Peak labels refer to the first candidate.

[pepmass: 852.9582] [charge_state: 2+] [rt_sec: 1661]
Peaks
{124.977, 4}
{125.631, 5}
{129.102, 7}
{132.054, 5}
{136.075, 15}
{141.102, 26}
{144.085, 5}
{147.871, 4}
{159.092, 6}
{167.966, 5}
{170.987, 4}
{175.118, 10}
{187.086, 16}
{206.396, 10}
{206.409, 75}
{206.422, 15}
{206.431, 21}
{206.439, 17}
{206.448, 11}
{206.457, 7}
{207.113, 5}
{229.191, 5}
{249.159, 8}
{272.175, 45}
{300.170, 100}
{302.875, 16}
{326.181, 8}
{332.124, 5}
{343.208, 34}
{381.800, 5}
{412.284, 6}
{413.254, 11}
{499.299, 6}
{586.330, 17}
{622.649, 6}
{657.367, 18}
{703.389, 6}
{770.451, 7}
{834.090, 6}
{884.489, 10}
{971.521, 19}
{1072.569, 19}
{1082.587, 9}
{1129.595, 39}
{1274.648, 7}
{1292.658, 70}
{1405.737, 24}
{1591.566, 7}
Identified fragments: 300.170 = b2, 1292.658 = y13, 272.175 = a2, 1129.595 = y12, 343.208 = y3, 1405.737 = y14, 971.521 = y10, 1072.569 = y11, 657.367 = y7, 586.330 = y6, 136.075 = imm(Y), 413.254 = b3, 175.118 = y1, 884.489 = y9, 326.181 = y3-17, 770.451 = y8, 1274.648 = y13-18, 159.092 = imm(W), 499.299 = y5
Candidates, best first:
1. LWIYGTSNLASGVPAR	very high
Explained intensity: 59% | Bond coverage: 12 of 15 | Protein match: Immunoglobulin kappa chain variable 4-51 (Igkv4-51, A0N8I8) | Neutral mass: 1703.902 Da

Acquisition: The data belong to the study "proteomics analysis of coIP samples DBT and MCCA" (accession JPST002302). Species of origin: Mus musculus. Conditions of this sample: genotype: wild type; treatment: IgG control pull-down. Enzymatic digestion was performed using trypsin. Acquisition: HCD on Q Exactive.